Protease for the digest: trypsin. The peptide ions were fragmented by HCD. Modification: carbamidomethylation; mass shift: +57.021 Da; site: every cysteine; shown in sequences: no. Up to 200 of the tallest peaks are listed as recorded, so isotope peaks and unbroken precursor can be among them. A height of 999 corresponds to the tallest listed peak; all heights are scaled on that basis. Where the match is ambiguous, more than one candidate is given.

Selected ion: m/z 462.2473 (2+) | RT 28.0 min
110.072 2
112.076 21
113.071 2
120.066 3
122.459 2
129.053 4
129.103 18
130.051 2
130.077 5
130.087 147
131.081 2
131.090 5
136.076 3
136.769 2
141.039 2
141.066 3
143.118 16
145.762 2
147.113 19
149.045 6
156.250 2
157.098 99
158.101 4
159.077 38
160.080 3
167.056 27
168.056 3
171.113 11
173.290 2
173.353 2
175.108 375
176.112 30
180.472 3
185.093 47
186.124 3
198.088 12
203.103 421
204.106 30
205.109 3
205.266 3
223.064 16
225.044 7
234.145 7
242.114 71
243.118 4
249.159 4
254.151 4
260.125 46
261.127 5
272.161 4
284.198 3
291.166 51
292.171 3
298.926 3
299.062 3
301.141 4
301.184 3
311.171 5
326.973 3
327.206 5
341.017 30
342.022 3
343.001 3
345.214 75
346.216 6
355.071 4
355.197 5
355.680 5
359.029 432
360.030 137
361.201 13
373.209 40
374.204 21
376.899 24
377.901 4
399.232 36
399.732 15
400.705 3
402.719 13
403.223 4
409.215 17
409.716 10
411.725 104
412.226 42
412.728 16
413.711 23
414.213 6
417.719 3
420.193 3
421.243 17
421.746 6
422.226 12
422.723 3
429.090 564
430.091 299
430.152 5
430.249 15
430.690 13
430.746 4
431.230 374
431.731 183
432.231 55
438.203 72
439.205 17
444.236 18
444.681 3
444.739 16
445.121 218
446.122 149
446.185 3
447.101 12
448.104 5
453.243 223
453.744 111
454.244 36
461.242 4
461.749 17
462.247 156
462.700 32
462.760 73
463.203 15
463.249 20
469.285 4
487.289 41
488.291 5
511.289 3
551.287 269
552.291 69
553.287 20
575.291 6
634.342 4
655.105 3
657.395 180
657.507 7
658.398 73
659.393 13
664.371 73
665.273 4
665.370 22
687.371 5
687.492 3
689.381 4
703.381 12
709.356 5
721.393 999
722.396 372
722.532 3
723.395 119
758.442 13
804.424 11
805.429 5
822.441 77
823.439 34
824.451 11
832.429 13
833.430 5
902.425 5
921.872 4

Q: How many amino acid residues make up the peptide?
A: The peptide has 9 residues.

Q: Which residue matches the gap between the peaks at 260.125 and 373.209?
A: Gap of 113.084 observed, consistent with residue mass 113.084 for leucine or isoleucine (L/I).

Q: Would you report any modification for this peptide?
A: Yes. What should be reported: oxidation on M6.

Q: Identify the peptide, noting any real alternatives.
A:
- TTGILM[Oxidation]GSK | confident

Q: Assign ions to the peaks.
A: 721.393 [y7]; 203.103 [b2]; 175.108 [a2]; 431.230 [int. GILM[Oxidation]]; 722.396 [y7 13C]; 551.287 [y5]; 453.243 [prec-H2O^2]; 657.395 [y7-CH4SO]; 462.247 [prec^2]; 130.087 [y1-NH3]; 723.395 [y7 13C2]; 453.744 [prec-H2O^2 13C]; 411.725 [y8^2]; 822.441 [y8]; 345.214 [a4]; 664.371 [y6]; 658.398 [y7-CH4SO 13C]; 438.203 [y4]; 242.114 [b3-H2O]; 552.291 [y5 13C]; 432.231 [int. GILM[Oxidation] 13C]; 291.166 [y3]; 185.093 [b2-H2O]; 260.125 [b3]; 412.226 [y8^2 13C]; 487.289 [y5-CH4SO]; 373.209 [b4]; 159.077 [int. TG]; 454.244 [prec-H2O^2 13C2]; 823.439 [y8 13C]; 176.112 [a2 13C]; 204.106 [b2 13C]; 665.370 [y6 13C]; 374.204 [y4-CH4SO]; 147.113 [y1]; 129.103 [y1-H2O]; 439.205 [y4 13C]; 412.728 [y8^2 13C2]; 143.118 [int. GI-CO]; 430.249 [prec-CH4SO^2]; 361.201 [y7^2]; 402.719 [y8-H2O^2]; 758.442 [y8-CH4SO]; 703.381 [y7-H2O]; 804.424 [y8-H2O]; 171.113 [int. GI]; 234.145 [y2]; 346.216 [a4 13C]; 805.429 [y8-H2O 13C]; 488.291 [y5-CH4SO 13C]; 131.090 [y1-NH3 13C]; 261.127 [int. LM[Oxidation]]; 355.197 [b4-H2O]; 243.118 [b3-H2O 13C]; 254.151 [int. TGI-H2O]; 272.161 [int. TGI]; 403.223 [y8-H2O^2 13C]; 141.066 [int. TG-H2O]; 205.109 [b2 13C2]; 292.171 [y3 13C]; 284.198 [int. GIL]; 420.193 [y4-H2O]; 160.080 [int. TG 13C]; 131.081 [int. TG-CO]

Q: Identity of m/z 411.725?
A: m/z 411.725 is assigned as y8^2, that is, the last 8 residues (TGILMGSK), charge 2+.